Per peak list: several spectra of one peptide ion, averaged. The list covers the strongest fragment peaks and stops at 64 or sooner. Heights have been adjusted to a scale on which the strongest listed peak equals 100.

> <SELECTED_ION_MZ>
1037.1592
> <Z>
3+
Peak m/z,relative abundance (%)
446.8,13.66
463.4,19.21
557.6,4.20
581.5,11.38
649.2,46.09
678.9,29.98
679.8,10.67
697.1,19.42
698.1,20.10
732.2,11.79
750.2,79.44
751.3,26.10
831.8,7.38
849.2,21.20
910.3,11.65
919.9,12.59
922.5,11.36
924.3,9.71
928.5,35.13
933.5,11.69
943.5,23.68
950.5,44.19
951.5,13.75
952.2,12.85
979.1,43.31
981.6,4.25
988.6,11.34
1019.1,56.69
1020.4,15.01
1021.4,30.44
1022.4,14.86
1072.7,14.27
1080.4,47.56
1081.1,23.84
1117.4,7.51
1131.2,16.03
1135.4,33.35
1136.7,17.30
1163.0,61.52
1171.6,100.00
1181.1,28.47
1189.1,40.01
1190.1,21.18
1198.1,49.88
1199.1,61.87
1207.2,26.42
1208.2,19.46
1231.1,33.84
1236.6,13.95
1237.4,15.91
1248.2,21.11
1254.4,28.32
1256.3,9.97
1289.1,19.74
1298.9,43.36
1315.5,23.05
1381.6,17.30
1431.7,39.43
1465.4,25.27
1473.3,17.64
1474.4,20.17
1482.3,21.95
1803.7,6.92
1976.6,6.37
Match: YYAVTVANDGTVTM[Oxidation]ATGATANATVTDANTTK
How sure: strong, 90%
Runners-up: nothing close
PTMs: oxidation on M14; Calculated mass: 3108.4557 Da; Species: Escherichia coli; Residues the ladder does not order: Y1-T5, N8-V12, T13-T19, D26-N28
Fragment annotation: y(6) (649.2), b(6) (697.1), y(7)-H2O (732.2), y(7) (750.2), y(7) 13C (751.3), y(8) (849.2), y(19)^2 (928.5), b(19)-H2O^2 (943.5), y(9) (950.5), y(9) 13C (951.5), b(19)^2 (952.2), b(20)-H2O^2 (979.1), y(10) (1021.4), y(10) 13C (1022.4), b(22)^2 (1080.4), y(11)-H2O (1117.4), b(23)^2 (1131.2), y(11) (1135.4), y(24)^2 (1171.6), y(25)-H2O^2 (1198.1), y(25)^2 (1207.2), b(25)^2 (1231.1), b(12)-NH3 (1237.4), b(12) (1254.4), y(26)^2 (1256.3), b(27)-H2O^2 or b(27)-NH3^2 (1315.5), b(28)^2 (1381.6), b(29)^2 (1431.7), b(30)-H2O^2 or y(30)^2 (1473.3), b(30)^2 (1482.3)

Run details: Source species: Escherichia coli. For these spectra the fragmentation method was CID. Low-resolution MS/MS; allow 0.5 m/z on fragment masses.